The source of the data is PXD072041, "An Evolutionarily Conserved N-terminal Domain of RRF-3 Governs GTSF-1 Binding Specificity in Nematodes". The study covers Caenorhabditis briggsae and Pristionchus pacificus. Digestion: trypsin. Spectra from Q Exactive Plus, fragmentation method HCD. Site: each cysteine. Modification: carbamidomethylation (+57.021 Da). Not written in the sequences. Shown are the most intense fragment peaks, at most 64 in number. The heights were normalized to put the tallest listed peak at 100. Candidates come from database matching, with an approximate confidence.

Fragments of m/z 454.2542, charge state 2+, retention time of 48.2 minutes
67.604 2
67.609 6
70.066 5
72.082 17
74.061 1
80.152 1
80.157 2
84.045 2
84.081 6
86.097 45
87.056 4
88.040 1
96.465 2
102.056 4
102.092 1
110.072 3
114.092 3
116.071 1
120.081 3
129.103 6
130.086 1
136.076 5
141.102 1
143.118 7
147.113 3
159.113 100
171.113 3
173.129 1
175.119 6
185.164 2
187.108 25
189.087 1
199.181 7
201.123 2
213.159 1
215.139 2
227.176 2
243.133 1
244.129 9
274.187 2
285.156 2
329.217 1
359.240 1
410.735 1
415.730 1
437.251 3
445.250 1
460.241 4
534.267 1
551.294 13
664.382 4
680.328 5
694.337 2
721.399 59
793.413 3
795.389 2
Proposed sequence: SVGINYVR
Confidence: 99%
Mods: none
Explained intensity: 76%
Bond coverage: 7 of 7
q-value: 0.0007
Source protein: ATP synthase subunit epsilon, mitochondrial (WBGene00304319, A0A8R1Z7R9)
Neutral mass: 906.494 Da
Stretches of unproven order: none
Fragment assignments: 72.08 imm V; 86.10 imm L/I; 87.06 imm N; 136.08 imm Y; 143.12 internal GI-CO; 159.11 a(2); 171.11 internal GI; 175.12 y(1); 187.11 b(2); 244.13 b(3); 274.19 y(2); 285.16 internal GIN; 410.74 y(7)^2; 437.25 y(3); 445.25 precursor-H2O^2; 534.27 y(4)-NH3; 551.29 y(4); 664.38 y(5); 721.40 y(6)